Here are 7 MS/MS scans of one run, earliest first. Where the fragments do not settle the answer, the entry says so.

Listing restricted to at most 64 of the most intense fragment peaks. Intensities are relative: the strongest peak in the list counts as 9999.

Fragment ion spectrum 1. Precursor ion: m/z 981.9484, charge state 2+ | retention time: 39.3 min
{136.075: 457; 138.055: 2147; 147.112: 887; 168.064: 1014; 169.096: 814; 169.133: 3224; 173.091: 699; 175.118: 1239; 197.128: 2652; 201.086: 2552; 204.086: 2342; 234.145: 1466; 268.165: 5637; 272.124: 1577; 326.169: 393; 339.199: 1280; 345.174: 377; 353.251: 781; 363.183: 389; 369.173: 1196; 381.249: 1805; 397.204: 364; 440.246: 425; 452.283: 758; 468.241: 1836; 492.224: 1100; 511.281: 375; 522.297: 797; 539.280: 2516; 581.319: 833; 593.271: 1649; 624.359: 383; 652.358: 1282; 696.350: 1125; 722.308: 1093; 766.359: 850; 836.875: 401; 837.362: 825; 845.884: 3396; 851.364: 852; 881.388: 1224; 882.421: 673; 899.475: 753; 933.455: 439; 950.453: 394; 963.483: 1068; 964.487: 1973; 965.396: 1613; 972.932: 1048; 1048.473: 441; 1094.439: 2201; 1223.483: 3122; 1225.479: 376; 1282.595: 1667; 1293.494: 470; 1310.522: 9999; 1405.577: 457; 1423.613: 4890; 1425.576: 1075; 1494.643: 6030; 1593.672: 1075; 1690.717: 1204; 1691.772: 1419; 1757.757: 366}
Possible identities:
#1 AEAPVALSEENEETEESK picked at isotope +1	0.99
Formula: C80H128N20O37
Matched intensity: 74%
Cleavages seen: 16 of 17
Peak assignments:
{136.075: 457 unassigned; 138.055: 2147 unassigned; 147.112: 887 y1; 168.064: 1014 unassigned; 169.096: 814 internal AP; 169.133: 3224 internal PV-CO; 173.091: 699 a2; 175.118: 1239 unassigned; 197.128: 2652 internal PV; 201.086: 2552 b2; 204.086: 2342 unassigned; 234.145: 1466 y2; 268.165: 5637 internal APV; 272.124: 1577 b3; 326.169: 393 unassigned; 339.199: 1280 internal APVA; 345.174: 377 y3-H2O; 353.251: 781 unassigned; 363.183: 389 y3; 369.173: 1196 b4; 381.249: 1805 internal PVAL; 397.204: 364 internal EAPV; 440.246: 425 a5; 452.283: 758 unassigned; 468.241: 1836 b5; 492.224: 1100 y4; 511.281: 375 a6; 522.297: 797 unassigned; 539.280: 2516 b6; 581.319: 833 unassigned; 593.271: 1649 y5; 624.359: 383 unassigned; 652.358: 1282 b7; 696.350: 1125 unassigned; 722.308: 1093 y6; 766.359: 850 unassigned; 836.875: 401 y15-H2O²⁺; 837.362: 825 y15-NH3²⁺; 845.884: 3396 y15²⁺; 851.364: 852 y7; 881.388: 1224 y16²⁺; 882.421: 673 unassigned; 899.475: 753 unassigned; 933.455: 439 unassigned; 950.453: 394 unassigned; 963.483: 1068 unassigned; 964.487: 1973 unassigned; 965.396: 1613 y8; 972.932: 1048 p-NH3²⁺; 1048.473: 441 unassigned; 1094.439: 2201 y9; 1223.483: 3122 y10; 1225.479: 376 unassigned; 1282.595: 1667 unassigned; 1293.494: 470 y11-NH3; 1310.522: 9999 y11; 1405.577: 457 y12-H2O; 1423.613: 4890 y12; 1425.576: 1075 unassigned; 1494.643: 6030 y13; 1593.672: 1075 y14; 1690.717: 1204 unassigned; 1691.772: 1419 unassigned; 1757.757: 366 unassigned}

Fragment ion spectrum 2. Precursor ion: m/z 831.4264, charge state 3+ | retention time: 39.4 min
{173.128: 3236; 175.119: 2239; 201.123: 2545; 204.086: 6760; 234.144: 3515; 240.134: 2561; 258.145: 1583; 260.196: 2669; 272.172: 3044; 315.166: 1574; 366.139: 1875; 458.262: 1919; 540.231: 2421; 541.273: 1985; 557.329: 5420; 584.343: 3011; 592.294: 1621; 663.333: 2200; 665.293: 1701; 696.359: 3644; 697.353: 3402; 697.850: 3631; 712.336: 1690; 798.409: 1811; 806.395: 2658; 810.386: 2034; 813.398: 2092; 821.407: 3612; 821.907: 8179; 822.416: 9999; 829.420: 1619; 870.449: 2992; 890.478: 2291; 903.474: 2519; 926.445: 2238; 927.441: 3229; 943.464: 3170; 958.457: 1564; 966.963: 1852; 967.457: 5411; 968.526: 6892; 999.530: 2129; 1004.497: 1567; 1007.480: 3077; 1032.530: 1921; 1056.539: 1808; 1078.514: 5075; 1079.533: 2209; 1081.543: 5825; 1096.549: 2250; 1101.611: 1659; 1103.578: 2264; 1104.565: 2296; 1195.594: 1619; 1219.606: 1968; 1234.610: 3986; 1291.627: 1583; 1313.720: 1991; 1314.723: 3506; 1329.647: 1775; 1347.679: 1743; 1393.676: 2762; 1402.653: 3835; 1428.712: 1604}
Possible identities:
#1 TVEKVPSEPEPTNPDAC[Carbamidomethyl]HLQIK picked at isotope +3	0.90
Formula: C107H173N29O37S
Matched intensity: 31%
Cleavages seen: 8 of 21
Peak assignments:
{173.128: 3236 a2; 175.119: 2239 unassigned; 201.123: 2545 b2; 204.086: 6760 unassigned; 234.144: 3515 unassigned; 240.134: 2561 unassigned; 258.145: 1583 unassigned; 260.196: 2669 y2; 272.172: 3044 unassigned; 315.166: 1574 unassigned; 366.139: 1875 unassigned; 458.262: 1919 b4; 540.231: 2421 internal PSEPE; 541.273: 1985 y9²⁺; 557.329: 5420 b5; 584.343: 3011 unassigned; 592.294: 1621 unassigned; 663.333: 2200 unassigned; 665.293: 1701 unassigned; 696.359: 3644 unassigned; 697.353: 3402 y12²⁺; 697.850: 3631 y12²⁺ iso1; 712.336: 1690 unassigned; 798.409: 1811 unassigned; 806.395: 2658 unassigned; 810.386: 2034 y14²⁺; 813.398: 2092 unassigned; 821.407: 3612 unassigned; 821.907: 8179 unassigned; 822.416: 9999 unassigned; 829.420: 1619 unassigned; 870.449: 2992 b8; 890.478: 2291 unassigned; 903.474: 2519 unassigned; 926.445: 2238 unassigned; 927.441: 3229 unassigned; 943.464: 3170 unassigned; 958.457: 1564 y17-NH3²⁺; 966.963: 1852 y17²⁺; 967.457: 5411 y8-NH3; 968.526: 6892 unassigned; 999.530: 2129 unassigned; 1004.497: 1567 unassigned; 1007.480: 3077 y18-H2O²⁺; 1032.530: 1921 unassigned; 1056.539: 1808 unassigned; 1078.514: 5075 unassigned; 1079.533: 2209 b10-NH3; 1081.543: 5825 y9; 1096.549: 2250 b10; 1101.611: 1659 unassigned; 1103.578: 2264 unassigned; 1104.565: 2296 unassigned; 1195.594: 1619 y10; 1219.606: 1968 unassigned; 1234.610: 3986 unassigned; 1291.627: 1583 unassigned; 1313.720: 1991 unassigned; 1314.723: 3506 unassigned; 1329.647: 1775 unassigned; 1347.679: 1743 unassigned; 1393.676: 2762 y12; 1402.653: 3835 unassigned; 1428.712: 1604 unassigned}

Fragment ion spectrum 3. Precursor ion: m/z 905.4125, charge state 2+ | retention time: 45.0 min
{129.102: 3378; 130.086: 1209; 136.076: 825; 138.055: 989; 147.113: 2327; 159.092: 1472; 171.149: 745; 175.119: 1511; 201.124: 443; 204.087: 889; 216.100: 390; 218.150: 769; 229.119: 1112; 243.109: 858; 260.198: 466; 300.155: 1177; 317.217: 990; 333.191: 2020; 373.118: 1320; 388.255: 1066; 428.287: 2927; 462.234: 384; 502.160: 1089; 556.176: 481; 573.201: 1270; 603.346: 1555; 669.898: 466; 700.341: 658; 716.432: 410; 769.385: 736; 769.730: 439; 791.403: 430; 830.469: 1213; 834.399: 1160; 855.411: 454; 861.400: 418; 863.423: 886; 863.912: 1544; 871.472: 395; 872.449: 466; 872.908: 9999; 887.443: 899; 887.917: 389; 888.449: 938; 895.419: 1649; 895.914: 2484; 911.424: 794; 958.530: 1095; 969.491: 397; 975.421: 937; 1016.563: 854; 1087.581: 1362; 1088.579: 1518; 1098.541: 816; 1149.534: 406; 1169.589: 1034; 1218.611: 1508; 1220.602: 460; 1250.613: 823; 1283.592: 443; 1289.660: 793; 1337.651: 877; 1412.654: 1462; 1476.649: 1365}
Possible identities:
#1 Q[Deamidated]NM[Oxidation]EAMEQNLSQAGIK picked at isotope +1	0.70
#2 QNM[Oxidation]EAMEQNLSQAGIK picked at isotope +2	0.10
#3 QN[Deamidated]M[Oxidation]EAMEQNLSQAGIK picked at isotope +1	0.10
Peak assignments (first sequence):
{129.102: 3378 y1-H2O; 130.086: 1209 y1-NH3; 136.076: 825 unassigned; 138.055: 989 unassigned; 147.113: 2327 y1; 159.092: 1472 unassigned; 171.149: 745 unassigned; 175.119: 1511 unassigned; 201.124: 443 unassigned; 204.087: 889 unassigned; 216.100: 390 a2; 218.150: 769 unassigned; 229.119: 1112 unassigned; 243.109: 858 unassigned; 260.198: 466 y2; 300.155: 1177 unassigned; 317.217: 990 y3; 333.191: 2020 unassigned; 373.118: 1320 b3-H2O; 388.255: 1066 y4; 428.287: 2927 unassigned; 462.234: 384 unassigned; 502.160: 1089 b4-H2O; 556.176: 481 unassigned; 573.201: 1270 b5-H2O; 603.346: 1555 y6; 669.898: 466 unassigned; 700.341: 658 unassigned; 716.432: 410 y7; 769.385: 736 unassigned; 769.730: 439 unassigned; 791.403: 430 unassigned; 830.469: 1213 y8; 834.399: 1160 unassigned; 855.411: 454 unassigned; 861.400: 418 unassigned; 863.423: 886 unassigned; 863.912: 1544 unassigned; 871.472: 395 unassigned; 872.449: 466 unassigned; 872.908: 9999 p-CH4SO²⁺; 887.443: 899 unassigned; 887.917: 389 unassigned; 888.449: 938 unassigned; 895.419: 1649 unassigned; 895.914: 2484 p-H2O²⁺; 911.424: 794 unassigned; 958.530: 1095 y9; 969.491: 397 unassigned; 975.421: 937 unassigned; 1016.563: 854 unassigned; 1087.581: 1362 y10; 1088.579: 1518 y10 iso1; 1098.541: 816 unassigned; 1149.534: 406 unassigned; 1169.589: 1034 unassigned; 1218.611: 1508 y11; 1220.602: 460 unassigned; 1250.613: 823 unassigned; 1283.592: 443 unassigned; 1289.660: 793 y12; 1337.651: 877 unassigned; 1412.654: 1462 unassigned; 1476.649: 1365 unassigned}

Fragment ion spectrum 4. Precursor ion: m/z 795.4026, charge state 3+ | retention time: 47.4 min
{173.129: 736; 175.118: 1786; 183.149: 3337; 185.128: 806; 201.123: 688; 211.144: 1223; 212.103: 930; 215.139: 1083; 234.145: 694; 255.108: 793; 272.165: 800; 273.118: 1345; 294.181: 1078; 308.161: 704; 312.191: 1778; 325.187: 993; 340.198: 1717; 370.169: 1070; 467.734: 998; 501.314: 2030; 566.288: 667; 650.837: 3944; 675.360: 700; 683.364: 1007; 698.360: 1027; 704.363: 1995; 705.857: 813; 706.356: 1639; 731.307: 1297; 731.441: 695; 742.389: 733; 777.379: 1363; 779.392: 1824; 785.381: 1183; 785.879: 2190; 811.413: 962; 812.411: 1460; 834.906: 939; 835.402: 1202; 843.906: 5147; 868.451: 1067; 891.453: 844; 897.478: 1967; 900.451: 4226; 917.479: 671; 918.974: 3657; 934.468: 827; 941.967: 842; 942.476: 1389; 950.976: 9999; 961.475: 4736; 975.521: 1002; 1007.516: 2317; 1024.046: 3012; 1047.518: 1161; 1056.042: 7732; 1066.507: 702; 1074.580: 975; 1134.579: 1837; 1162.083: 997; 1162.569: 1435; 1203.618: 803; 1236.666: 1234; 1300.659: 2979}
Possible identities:
#1 ASNPITIEEQPNKPTM[Oxidation]DLGGVR picked at isotope +1	0.98
Formula: C100H167N29O36S
Matched intensity: 80%
Cleavages seen: 11 of 21
Peak assignments:
{173.129: 736 unassigned; 175.118: 1786 y1; 183.149: 3337 internal PI-CO; 185.128: 806 unassigned; 201.123: 688 unassigned; 211.144: 1223 internal PI; 212.103: 930 internal NP; 215.139: 1083 internal IT; 234.145: 694 unassigned; 255.108: 793 b3-H2O; 272.165: 800 unassigned; 273.118: 1345 b3; 294.181: 1078 internal PIT-H2O; 308.161: 704 unassigned; 312.191: 1778 internal PIT; 325.187: 993 internal NPI; 340.198: 1717 internal PNK; 370.169: 1070 b4; 467.734: 998 unassigned; 501.314: 2030 y5; 566.288: 667 b6-H2O; 650.837: 3944 y12²⁺; 675.360: 700 unassigned; 683.364: 1007 internal PITIEE; 698.360: 1027 unassigned; 704.363: 1995 y19³⁺; 705.857: 813 y13-H2O²⁺; 706.356: 1639 y13-NH3²⁺; 731.307: 1297 unassigned; 731.441: 695 unassigned; 742.389: 733 unassigned; 777.379: 1363 unassigned; 779.392: 1824 y14²⁺; 785.381: 1183 unassigned; 785.879: 2190 unassigned; 811.413: 962 unassigned; 812.411: 1460 unassigned; 834.906: 939 y15-H2O²⁺; 835.402: 1202 y15-NH3²⁺; 843.906: 5147 y15²⁺; 868.451: 1067 y16-CH4SO²⁺; 891.453: 844 y16-H2O²⁺; 897.478: 1967 y9-CH4SO; 900.451: 4226 y16²⁺; 917.479: 671 unassigned; 918.974: 3657 y17-CH4SO²⁺; 934.468: 827 unassigned; 941.967: 842 y17-H2O²⁺; 942.476: 1389 y17-H2O²⁺ iso1; 950.976: 9999 y17²⁺; 961.475: 4736 y9; 975.521: 1002 y18-CH4SO²⁺; 1007.516: 2317 y18²⁺; 1024.046: 3012 y19-CH4SO²⁺; 1047.518: 1161 y19-NH3²⁺; 1056.042: 7732 y19²⁺; 1066.507: 702 b10-NH3; 1074.580: 975 unassigned; 1134.579: 1837 unassigned; 1162.083: 997 unassigned; 1162.569: 1435 b11-H2O; 1203.618: 803 y11; 1236.666: 1234 y12-CH4SO; 1300.659: 2979 y12}

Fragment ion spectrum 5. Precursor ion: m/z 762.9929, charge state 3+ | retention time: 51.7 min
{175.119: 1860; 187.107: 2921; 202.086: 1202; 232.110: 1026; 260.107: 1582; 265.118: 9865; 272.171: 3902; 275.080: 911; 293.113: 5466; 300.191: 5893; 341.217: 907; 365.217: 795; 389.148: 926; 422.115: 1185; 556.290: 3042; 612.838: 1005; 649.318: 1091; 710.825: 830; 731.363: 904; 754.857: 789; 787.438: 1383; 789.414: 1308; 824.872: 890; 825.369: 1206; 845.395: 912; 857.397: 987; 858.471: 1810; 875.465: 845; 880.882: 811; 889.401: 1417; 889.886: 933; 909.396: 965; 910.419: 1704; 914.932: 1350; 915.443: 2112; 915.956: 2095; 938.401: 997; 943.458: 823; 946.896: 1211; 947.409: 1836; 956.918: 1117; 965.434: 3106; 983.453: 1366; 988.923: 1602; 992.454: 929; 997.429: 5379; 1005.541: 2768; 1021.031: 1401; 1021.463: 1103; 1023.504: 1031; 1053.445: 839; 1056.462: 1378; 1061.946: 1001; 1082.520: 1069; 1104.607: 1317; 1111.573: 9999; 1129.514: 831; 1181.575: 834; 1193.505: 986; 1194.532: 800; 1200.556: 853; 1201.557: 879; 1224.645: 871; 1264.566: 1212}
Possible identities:
#1 YETDENNGVAHFMEHM[Oxidation]AFK picked at isotope +1	0.85
#2 YETDENNGVAHFM[Oxidation]EHMAFK picked at isotope +1	0.10
Formula: C99H140N26O33S2
Matched intensity: 39%
Cleavages seen: 12 of 18
Peak assignments (first sequence):
{175.119: 1860 unassigned; 187.107: 2921 unassigned; 202.086: 1202 unassigned; 232.110: 1026 unassigned; 260.107: 1582 unassigned; 265.118: 9865 a2; 272.171: 3902 unassigned; 275.080: 911 unassigned; 293.113: 5466 b2; 300.191: 5893 unassigned; 341.217: 907 unassigned; 365.217: 795 y3; 389.148: 926 unassigned; 422.115: 1185 unassigned; 556.290: 3042 unassigned; 612.838: 1005 unassigned; 649.318: 1091 y5; 710.825: 830 y12²⁺; 731.363: 904 unassigned; 754.857: 789 unassigned; 787.438: 1383 unassigned; 789.414: 1308 unassigned; 824.872: 890 y14²⁺; 825.369: 1206 y14²⁺ iso1; 845.395: 912 y7-CH4SO; 857.397: 987 y15-CH4SO²⁺; 858.471: 1810 unassigned; 875.465: 845 unassigned; 880.882: 811 y15-NH3²⁺; 889.401: 1417 y15²⁺; 889.886: 933 unassigned; 909.396: 965 y7; 910.419: 1704 unassigned; 914.932: 1350 unassigned; 915.443: 2112 unassigned; 915.956: 2095 unassigned; 938.401: 997 y16-NH3²⁺; 943.458: 823 unassigned; 946.896: 1211 y16²⁺; 947.409: 1836 unassigned; 956.918: 1117 unassigned; 965.434: 3106 y17-CH4SO²⁺; 983.453: 1366 unassigned; 988.923: 1602 y17-NH3²⁺; 992.454: 929 unassigned; 997.429: 5379 y17²⁺; 1005.541: 2768 unassigned; 1021.031: 1401 unassigned; 1021.463: 1103 unassigned; 1023.504: 1031 unassigned; 1053.445: 839 y18-NH3²⁺; 1056.462: 1378 y8; 1061.946: 1001 y18²⁺; 1082.520: 1069 unassigned; 1104.607: 1317 unassigned; 1111.573: 9999 unassigned; 1129.514: 831 unassigned; 1181.575: 834 unassigned; 1193.505: 986 y9; 1194.532: 800 unassigned; 1200.556: 853 y10-CH4SO; 1201.557: 879 y10-CH4SO iso1; 1224.645: 871 unassigned; 1264.566: 1212 y10}

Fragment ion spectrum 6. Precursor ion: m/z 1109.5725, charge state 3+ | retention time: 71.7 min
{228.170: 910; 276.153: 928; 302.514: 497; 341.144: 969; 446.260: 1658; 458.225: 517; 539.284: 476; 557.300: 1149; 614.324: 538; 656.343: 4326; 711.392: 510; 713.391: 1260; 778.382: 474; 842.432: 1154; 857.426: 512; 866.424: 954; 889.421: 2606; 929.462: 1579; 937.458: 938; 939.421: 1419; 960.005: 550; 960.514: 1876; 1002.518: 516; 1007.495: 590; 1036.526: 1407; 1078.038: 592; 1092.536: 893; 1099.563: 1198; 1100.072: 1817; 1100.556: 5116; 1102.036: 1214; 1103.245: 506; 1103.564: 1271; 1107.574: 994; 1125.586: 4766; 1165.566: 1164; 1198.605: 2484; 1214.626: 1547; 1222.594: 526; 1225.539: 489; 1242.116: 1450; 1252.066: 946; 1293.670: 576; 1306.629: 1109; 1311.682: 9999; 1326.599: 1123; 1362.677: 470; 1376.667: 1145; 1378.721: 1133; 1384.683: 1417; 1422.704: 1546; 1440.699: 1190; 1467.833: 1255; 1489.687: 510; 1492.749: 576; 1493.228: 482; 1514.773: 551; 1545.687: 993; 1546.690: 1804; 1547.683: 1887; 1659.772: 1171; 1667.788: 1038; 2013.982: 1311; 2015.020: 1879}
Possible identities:
#1 VKNSQGVESPVPGVC[Carbamidomethyl]FSLQPPDKEALDAVEK picked at isotope +2	0.90
Formula: C145H234N38O49S
Matched intensity: 57%
Cleavages seen: 12 of 30
Peak assignments:
{228.170: 910 b2; 276.153: 928 y2; 302.514: 497 unassigned; 341.144: 969 unassigned; 446.260: 1658 y4; 458.225: 517 unassigned; 539.284: 476 b5-H2O; 557.300: 1149 b5; 614.324: 538 b6; 656.343: 4326 y12²⁺; 711.392: 510 unassigned; 713.391: 1260 b7; 778.382: 474 unassigned; 842.432: 1154 b8; 857.426: 512 y8-NH3; 866.424: 954 unassigned; 889.421: 2606 unassigned; 929.462: 1579 b9; 937.458: 938 unassigned; 939.421: 1419 unassigned; 960.005: 550 unassigned; 960.514: 1876 unassigned; 1002.518: 516 unassigned; 1007.495: 590 b19²⁺; 1036.526: 1407 unassigned; 1078.038: 592 unassigned; 1092.536: 893 unassigned; 1099.563: 1198 y10-H2O; 1100.072: 1817 unassigned; 1100.556: 5116 y20²⁺; 1102.036: 1214 unassigned; 1103.245: 506 unassigned; 1103.564: 1271 unassigned; 1107.574: 994 b11-H2O; 1125.586: 4766 b11; 1165.566: 1164 unassigned; 1198.605: 2484 y22²⁺; 1214.626: 1547 y11; 1222.594: 526 unassigned; 1225.539: 489 unassigned; 1242.116: 1450 y23²⁺; 1252.066: 946 unassigned; 1293.670: 576 y12-H2O; 1306.629: 1109 y24²⁺; 1311.682: 9999 y12; 1326.599: 1123 unassigned; 1362.677: 470 unassigned; 1376.667: 1145 unassigned; 1378.721: 1133 b14; 1384.683: 1417 y26²⁺; 1422.704: 1546 y13-NH3; 1440.699: 1190 unassigned; 1467.833: 1255 unassigned; 1489.687: 510 unassigned; 1492.749: 576 unassigned; 1493.228: 482 unassigned; 1514.773: 551 unassigned; 1545.687: 993 unassigned; 1546.690: 1804 unassigned; 1547.683: 1887 unassigned; 1659.772: 1171 unassigned; 1667.788: 1038 b16-H2O; 2013.982: 1311 b19; 2015.020: 1879 unassigned}

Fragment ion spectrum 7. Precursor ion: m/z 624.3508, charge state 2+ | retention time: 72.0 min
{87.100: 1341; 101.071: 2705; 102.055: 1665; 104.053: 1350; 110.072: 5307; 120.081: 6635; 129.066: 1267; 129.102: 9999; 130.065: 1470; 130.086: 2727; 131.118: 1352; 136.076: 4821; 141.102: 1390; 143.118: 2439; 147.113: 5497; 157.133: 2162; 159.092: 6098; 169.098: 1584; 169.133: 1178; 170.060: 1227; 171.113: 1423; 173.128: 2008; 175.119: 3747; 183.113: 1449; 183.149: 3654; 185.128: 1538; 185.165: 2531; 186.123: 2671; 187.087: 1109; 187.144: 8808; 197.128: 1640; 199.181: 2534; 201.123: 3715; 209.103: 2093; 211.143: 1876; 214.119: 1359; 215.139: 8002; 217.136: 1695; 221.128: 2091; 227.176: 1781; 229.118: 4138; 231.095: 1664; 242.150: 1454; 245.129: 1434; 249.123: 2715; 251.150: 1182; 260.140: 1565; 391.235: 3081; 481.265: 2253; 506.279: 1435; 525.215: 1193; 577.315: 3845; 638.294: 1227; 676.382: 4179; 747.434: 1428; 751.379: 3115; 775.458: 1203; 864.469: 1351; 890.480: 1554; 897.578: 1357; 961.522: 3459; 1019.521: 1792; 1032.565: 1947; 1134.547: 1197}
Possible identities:
#1 TLAPILIC[Carbamidomethyl]SMK picked at isotope +1	0.99
Formula: C55H99N13O15S2
Matched intensity: 31%
Cleavages seen: 7 of 10
Peak assignments:
{87.100: 1341 unassigned; 101.071: 2705 unassigned; 102.055: 1665 unassigned; 104.053: 1350 Imm-M; 110.072: 5307 unassigned; 120.081: 6635 unassigned; 129.066: 1267 unassigned; 129.102: 9999 y1-H2O; 130.065: 1470 unassigned; 130.086: 2727 y1-NH3; 131.118: 1352 unassigned; 136.076: 4821 unassigned; 141.102: 1390 unassigned; 143.118: 2439 unassigned; 147.113: 5497 y1; 157.133: 2162 unassigned; 159.092: 6098 unassigned; 169.098: 1584 unassigned; 169.133: 1178 unassigned; 170.060: 1227 unassigned; 171.113: 1423 unassigned; 173.128: 2008 unassigned; 175.119: 3747 unassigned; 183.113: 1449 unassigned; 183.149: 3654 unassigned; 185.128: 1538 unassigned; 185.165: 2531 unassigned; 186.123: 2671 unassigned; 187.087: 1109 unassigned; 187.144: 8808 a2; 197.128: 1640 b2-H2O; 199.181: 2534 unassigned; 201.123: 3715 unassigned; 209.103: 2093 unassigned; 211.143: 1876 unassigned; 214.119: 1359 unassigned; 215.139: 8002 b2; 217.136: 1695 unassigned; 221.128: 2091 unassigned; 227.176: 1781 unassigned; 229.118: 4138 unassigned; 231.095: 1664 unassigned; 242.150: 1454 unassigned; 245.129: 1434 unassigned; 249.123: 2715 unassigned; 251.150: 1182 unassigned; 260.140: 1565 unassigned; 391.235: 3081 unassigned; 481.265: 2253 y8²⁺; 506.279: 1435 unassigned; 525.215: 1193 y4; 577.315: 3845 unassigned; 638.294: 1227 y5; 676.382: 4179 unassigned; 747.434: 1428 unassigned; 751.379: 3115 y6; 775.458: 1203 unassigned; 864.469: 1351 y7; 890.480: 1554 unassigned; 897.578: 1357 unassigned; 961.522: 3459 y8; 1019.521: 1792 unassigned; 1032.565: 1947 y9; 1134.547: 1197 unassigned}

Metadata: Organism(s): Nasonia vitripennis. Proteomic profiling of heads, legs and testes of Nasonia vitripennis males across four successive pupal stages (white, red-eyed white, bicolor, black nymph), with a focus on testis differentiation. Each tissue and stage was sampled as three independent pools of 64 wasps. Protease: trypsin. Data were collected on Q Exactive HF.